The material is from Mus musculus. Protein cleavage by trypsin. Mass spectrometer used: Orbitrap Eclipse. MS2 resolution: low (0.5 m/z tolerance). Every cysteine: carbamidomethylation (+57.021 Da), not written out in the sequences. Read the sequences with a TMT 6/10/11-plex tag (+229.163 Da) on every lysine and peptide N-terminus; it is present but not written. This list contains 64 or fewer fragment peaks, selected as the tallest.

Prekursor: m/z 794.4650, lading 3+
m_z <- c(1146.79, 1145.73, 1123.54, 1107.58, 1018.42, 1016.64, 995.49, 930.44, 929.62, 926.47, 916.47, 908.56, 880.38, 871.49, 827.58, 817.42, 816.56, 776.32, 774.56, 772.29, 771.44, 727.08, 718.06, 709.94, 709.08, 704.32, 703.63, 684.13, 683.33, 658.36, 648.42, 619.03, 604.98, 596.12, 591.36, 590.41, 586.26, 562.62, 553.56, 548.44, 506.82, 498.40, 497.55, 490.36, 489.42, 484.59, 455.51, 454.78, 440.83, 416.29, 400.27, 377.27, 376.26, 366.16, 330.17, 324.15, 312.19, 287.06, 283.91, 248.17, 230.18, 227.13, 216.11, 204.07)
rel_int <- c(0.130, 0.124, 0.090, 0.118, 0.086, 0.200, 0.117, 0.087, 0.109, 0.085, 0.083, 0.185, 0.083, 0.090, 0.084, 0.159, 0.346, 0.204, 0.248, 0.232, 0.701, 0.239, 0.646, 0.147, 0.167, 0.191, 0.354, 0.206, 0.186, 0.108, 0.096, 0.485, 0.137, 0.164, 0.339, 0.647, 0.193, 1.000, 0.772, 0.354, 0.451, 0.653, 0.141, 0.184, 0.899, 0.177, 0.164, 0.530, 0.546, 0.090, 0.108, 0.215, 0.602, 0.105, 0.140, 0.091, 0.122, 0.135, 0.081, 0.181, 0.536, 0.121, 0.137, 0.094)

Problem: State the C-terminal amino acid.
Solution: Lysine, symbol K.

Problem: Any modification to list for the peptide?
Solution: No modification to report.

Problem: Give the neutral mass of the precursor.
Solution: From (m/z − 1.00728) × 3 we get 2380.373 Da.

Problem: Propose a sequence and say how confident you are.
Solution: GLGEAGGHSQIESILITIK
Estimated confidence: 0.99

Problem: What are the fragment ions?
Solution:
y1	376.26
y1 iso1	377.27
b2	400.27
b8²⁺	454.78
y2	489.42
y2 iso1	490.36
b9²⁺	498.40
b10²⁺	562.62
b4	586.26
y3	590.41
b11²⁺	619.03
b12²⁺	683.33
y4	703.63
b13-H2O²⁺	718.06
b13²⁺	727.08
b7	771.44
b7 iso1	772.29
b14-H2O²⁺	774.56
y5	816.56
y5 iso1	817.42
b8	908.56
y6	929.62
b9	995.49
y7	1016.64
b10	1123.54
y8	1145.73

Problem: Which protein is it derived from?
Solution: Mucin-2 (Muc2, Q80Z19), residues 78 to 96.

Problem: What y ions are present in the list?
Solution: y1, y2, y3, y4, y5, y6, y7 and y8.

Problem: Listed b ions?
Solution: b2, b4, b7, b8, b9, b10, b11, b12 and b13.

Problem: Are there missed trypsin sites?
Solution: Count: 0.